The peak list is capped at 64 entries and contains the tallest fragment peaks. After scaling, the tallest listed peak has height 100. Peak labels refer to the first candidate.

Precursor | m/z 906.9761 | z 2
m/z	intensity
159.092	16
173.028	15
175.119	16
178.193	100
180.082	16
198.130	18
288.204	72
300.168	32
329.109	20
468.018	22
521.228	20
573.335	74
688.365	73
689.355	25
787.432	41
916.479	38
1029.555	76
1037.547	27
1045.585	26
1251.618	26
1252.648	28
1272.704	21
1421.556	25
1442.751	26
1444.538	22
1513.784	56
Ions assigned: 1029.555 -> y9, 573.335 -> y5, 688.365 -> y6, 288.204 -> y2, 1513.784 -> y14, 787.432 -> y7, 916.479 -> y8, 300.168 -> b2, 1442.751 -> y13, 175.119 -> y1, 159.092 -> W immonium
Peptide call: LWAGDQILEVN[+0.9840]GIDLR
Est. probability: 99%
Modifications: deamidation on N11
Formula: C81H129N21O26
Error: -2.3 ppm
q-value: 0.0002
Organism: Homo sapiens
Observed mass: 1811.938 Da
Residues the ladder does not order: L1-W2, G4-I7, G12-D14

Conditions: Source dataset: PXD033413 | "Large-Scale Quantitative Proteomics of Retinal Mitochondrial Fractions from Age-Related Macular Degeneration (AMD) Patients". Species of origin: Homo sapiens. Sample conditions: material: retinal pigment epithelium, organelle-enriched fraction; clinical group: early AMD (Minnesota Grading System stage 2). Digestion protease: trypsin. Source instrument: Orbitrap Fusion Lumos.